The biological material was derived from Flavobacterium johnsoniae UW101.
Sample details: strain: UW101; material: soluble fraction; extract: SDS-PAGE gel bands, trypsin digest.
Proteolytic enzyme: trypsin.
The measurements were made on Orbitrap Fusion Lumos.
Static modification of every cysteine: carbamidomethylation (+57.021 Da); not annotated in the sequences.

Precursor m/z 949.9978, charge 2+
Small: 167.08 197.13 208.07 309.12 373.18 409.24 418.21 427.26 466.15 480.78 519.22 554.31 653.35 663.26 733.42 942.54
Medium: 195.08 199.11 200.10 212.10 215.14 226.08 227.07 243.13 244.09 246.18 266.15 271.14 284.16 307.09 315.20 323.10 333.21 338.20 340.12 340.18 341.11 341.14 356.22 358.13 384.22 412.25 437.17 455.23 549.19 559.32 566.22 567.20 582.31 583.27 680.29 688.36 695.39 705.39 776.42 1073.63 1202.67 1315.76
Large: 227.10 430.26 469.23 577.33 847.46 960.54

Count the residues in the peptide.
It has 17 residues.

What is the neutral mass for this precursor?
The m/z less the proton mass (1.00728), all multiplied by 2, is 1897.981 Da.

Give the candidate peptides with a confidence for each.
ENNPELEILAAQFPSVK, 90%

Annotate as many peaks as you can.
246.18 → y2
333.21 → y3
430.26 → y4
577.33 → y5
705.39 → y6
776.42 → y7
847.46 → y8
960.54 → y9
480.78 → y9++
1073.63 → y10
1202.67 → y11
1315.76 → y12
244.09 → b2
358.13 → b3
315.20 → y3-H2O
412.25 → y4-H2O
559.32 → y5-H2O
688.36 → y6-NH3
942.54 → y9-H2O
226.08 → b2-H2O
227.07 → b2-NH3
340.12 → b3-H2O
341.11 → b3-NH3
437.17 → b4-H2O
566.22 → b5-H2O
567.20 → b5-NH3
680.29 → b6-NH3
199.11 → int(PE-CO)
200.10 → int(AQ)
212.10 → int(NP)
215.14 → int(EL-CO)
227.10 → int(PE)
243.13 → int(EL)
266.15 → int(PSV-H2O)
271.14 → int(AAQ)
284.16 → int(PSV)
338.20 → int(LEI-H2O)
340.18 → int(PEL)
341.14 → int(NPE)
356.22 → int(LEI)
373.18 → int(QFP)
384.22 → int(LAAQ)
418.21 → int(AAQF)
427.26 → int(EILA)
469.23 → int(PELE)
582.31 → int(PELEI)
695.39 → int(PELEIL)

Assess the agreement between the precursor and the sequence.
+1.3 ppm, based on a calculated m/z of 949.9965.

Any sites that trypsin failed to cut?
Missed sites: 0.

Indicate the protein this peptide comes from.
prolyl oligopeptidase (Fjoh_5032, A5F9U0), residues 243 to 259.

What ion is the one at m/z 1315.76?
The m/z 1315.76 peak is y12, meaning the last 12 residues (LEILAAQFPSVK), charge 1+.